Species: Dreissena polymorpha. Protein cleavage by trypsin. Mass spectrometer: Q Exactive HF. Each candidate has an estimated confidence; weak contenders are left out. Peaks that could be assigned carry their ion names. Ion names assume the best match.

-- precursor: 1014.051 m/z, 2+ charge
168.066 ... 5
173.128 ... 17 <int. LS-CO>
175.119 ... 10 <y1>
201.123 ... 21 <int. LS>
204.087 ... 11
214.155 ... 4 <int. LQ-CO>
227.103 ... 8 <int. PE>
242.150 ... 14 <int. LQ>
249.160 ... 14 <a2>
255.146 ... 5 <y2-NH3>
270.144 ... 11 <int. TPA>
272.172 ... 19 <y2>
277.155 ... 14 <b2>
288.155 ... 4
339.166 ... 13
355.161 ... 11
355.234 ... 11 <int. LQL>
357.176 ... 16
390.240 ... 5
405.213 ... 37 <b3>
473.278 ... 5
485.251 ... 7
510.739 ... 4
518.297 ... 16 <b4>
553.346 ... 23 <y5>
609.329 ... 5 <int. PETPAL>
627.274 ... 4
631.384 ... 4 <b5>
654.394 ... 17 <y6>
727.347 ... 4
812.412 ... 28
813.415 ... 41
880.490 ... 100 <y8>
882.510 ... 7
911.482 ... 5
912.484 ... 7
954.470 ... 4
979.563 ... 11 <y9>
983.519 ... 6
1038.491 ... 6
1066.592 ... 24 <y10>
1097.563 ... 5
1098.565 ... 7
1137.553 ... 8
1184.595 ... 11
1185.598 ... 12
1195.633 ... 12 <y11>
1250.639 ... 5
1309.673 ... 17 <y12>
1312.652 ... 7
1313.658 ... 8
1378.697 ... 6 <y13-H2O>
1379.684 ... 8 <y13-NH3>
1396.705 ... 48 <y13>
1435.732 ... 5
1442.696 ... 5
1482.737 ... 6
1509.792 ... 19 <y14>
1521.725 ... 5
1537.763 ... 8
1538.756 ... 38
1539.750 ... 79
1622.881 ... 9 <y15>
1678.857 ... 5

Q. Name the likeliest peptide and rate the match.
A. YLQLLSNESVPETPALPR (fairly high, 90%)

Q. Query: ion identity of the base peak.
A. m/z 880.490 corresponds to y8, i.e. the last 8 residues (PETPALPR), charge 1+.

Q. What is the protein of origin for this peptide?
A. Dihydropyrimidine dehydrogenase [NADP(+)] (DPMN_064055, A0A9D4CCY5), residues 506 to 523.

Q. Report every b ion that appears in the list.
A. b2, b3, b4 and b5.